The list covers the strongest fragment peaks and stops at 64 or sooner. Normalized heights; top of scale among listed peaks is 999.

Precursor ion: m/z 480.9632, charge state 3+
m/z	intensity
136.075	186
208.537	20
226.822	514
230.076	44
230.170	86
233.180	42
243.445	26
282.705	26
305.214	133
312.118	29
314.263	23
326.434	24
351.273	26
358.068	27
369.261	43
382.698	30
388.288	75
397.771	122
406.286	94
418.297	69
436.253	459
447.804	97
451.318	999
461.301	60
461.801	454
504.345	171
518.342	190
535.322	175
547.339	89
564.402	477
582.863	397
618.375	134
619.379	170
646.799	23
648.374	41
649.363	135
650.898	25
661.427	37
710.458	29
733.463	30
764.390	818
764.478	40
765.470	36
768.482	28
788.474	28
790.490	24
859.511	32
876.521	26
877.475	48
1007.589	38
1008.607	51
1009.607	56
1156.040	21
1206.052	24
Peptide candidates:
1. [TMTpro]-MVNDLLK[TMTpro] (98%)
Modified residues: a TMTpro tag on the N-terminus and a TMTpro tag on K7
Elemental formula: C52[13C]14H115N11[15N]4O17S
Error: +0.7 ppm
Explained intensity: 47%
Bond coverage: 6 of 6
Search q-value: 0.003
Protein: BolA-like protein (bolA, Q6MND0)
Residues: 60-66
Observed mass: 1439.868 Da
Order not fixed by the main ion series: none
What each peak is: 451.318 is y(1) | 564.402 is y(2) | 282.705 is y(2)^2 | 436.253 is b(1) | 535.322 is b(2) | 649.363 is b(3) | 764.390 is b(4) | 877.475 is b(5) | 230.076 is int. ND | 305.214 is tag ion

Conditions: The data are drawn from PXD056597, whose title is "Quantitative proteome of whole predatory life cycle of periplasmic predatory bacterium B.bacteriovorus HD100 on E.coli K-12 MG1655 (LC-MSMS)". The sample originates from Bdellovibrio bacteriovorus HD100. Digestion was done with trypsin. Acquisition was done on Orbitrap Fusion Lumos.